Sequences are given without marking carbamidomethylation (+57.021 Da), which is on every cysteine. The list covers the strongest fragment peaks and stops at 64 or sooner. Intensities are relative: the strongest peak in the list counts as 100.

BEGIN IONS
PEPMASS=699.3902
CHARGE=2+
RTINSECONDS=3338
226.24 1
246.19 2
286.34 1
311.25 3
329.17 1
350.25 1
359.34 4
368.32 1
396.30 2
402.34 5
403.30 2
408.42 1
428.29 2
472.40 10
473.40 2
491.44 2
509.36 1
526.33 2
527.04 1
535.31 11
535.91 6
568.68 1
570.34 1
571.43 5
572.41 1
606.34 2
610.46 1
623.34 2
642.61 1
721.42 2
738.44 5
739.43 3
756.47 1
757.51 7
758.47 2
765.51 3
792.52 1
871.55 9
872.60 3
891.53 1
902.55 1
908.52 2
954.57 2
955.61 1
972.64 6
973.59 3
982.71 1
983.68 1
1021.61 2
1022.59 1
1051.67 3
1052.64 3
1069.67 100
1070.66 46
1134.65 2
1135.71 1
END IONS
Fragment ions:
y2+: 246.19
b3-H2O+: 311.25
y3+: 359.34
y4+: 472.40
y4+ iso1: 473.40
y10++: 535.31
y5+: 571.43
y5+ iso1: 572.41
b7-H2O+: 738.44
y7+: 757.51
y7+ iso1: 758.47
y8+: 871.55
y8+ iso1: 872.60
y9+: 972.64
y9+ iso1: 973.59
y10-H2O+: 1051.67
y10-NH3+: 1052.64
y10+: 1069.67
y10+ iso1: 1070.66
Possible identities:
1) EAKPTNDAVLIAR, 99%
Elemental formula: C60H104N18O20 | Calculated monoisotopic mass: 1396.7674 Da | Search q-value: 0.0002 | Organism: Bdellovibrio bacteriovorus | Neutral mass: 1396.766 Da

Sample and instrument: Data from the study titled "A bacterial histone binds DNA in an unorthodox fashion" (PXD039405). Experimental condition: organism: Bdellovibrio bacteriovorus; material: cells; extract: sucrose gradient top fraction (soluble cytosolic proteins); method: LTQ Orbitrap Velos, CID, 120 min stepped gradient. The proteins were cleaved with trypsin. Fragmentation = CID. Fragment tolerance: 0.5 m/z.